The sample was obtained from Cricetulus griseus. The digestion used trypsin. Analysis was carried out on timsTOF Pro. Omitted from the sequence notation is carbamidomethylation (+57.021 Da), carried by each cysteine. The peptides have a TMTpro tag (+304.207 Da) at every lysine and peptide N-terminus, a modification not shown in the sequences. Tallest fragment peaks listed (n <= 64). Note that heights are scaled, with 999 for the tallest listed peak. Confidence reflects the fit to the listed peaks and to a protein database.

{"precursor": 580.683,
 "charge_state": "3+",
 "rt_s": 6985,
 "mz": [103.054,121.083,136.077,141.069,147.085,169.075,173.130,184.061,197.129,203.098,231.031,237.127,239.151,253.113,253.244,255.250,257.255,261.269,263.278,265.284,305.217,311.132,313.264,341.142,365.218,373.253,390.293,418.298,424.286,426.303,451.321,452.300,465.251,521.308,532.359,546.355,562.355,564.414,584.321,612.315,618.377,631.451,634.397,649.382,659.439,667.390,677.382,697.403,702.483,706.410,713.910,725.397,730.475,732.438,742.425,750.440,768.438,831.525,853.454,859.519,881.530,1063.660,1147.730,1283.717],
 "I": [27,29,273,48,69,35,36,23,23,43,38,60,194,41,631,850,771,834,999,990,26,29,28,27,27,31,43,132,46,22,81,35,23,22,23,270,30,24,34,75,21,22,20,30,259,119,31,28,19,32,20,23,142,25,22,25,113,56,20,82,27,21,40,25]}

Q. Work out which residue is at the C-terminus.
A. Lysine, i.e. K.

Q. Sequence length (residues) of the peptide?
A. 10 residues.

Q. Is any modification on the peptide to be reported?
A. None.

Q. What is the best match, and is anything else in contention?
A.
- IQLAEITSEK - very high, 99%

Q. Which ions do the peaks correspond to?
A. {"546.355": "b(2)", "659.439": "b(3)", "730.475": "b(4)", "418.298": "b(1)", "667.390": "y(3)", "768.438": "y(4)", "859.519": "b(5)", "451.321": "y(1)", "831.525": "a(5)", "562.355": "y(2)-H2O", "649.382": "y(3)-H2O", "881.530": "y(5)", "631.451": "a(3)", "702.483": "a(4)"}

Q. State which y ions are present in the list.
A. y1, y3, y4 and y5.